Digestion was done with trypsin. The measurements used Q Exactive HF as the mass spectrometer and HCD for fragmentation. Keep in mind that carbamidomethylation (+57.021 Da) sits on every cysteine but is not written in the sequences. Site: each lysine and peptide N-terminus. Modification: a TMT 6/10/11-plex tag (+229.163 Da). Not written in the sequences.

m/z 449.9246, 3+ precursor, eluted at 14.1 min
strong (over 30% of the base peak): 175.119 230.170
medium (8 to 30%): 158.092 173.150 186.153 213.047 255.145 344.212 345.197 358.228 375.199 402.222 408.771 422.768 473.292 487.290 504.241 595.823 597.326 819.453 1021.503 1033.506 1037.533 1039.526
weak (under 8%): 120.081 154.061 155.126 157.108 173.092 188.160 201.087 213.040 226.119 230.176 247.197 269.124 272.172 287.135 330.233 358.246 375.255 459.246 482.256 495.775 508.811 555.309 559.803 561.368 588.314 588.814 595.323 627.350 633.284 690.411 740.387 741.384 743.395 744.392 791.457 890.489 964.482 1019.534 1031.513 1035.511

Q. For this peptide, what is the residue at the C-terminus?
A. That is arginine (R).

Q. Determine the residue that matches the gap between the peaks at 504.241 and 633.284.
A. Observed 129.043, residue mass 129.043, matched to glutamate (E).

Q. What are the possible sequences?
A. QKEEAER, fairly high

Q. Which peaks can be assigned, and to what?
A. 157.108 [y(1)-H2O], 158.092 [y(1)-NH3], 175.119 [y(1)], 230.170 [intact tag], 287.135 [y(2)-NH3], 330.233 [a(1)], 358.228 [b(1)], 358.246 [b(2)^2+], 375.199 [y(3)], 422.768 [b(3)^2+], 487.290 [b(4)^2+], 495.775 [y(6)^2+], 504.241 [y(4)], 633.284 [y(5)]

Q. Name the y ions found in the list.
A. y1, y3, y4, y5 and y6.

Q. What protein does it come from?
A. Plectin (Plec, Q9QXS1), residues 1810 to 1816.

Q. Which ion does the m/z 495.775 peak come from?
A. The ion y(6)^2+ accounts for m/z 495.775: the last 6 residues (KEEAER), charge 2+.

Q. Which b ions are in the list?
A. b1, b2, b3 and b4.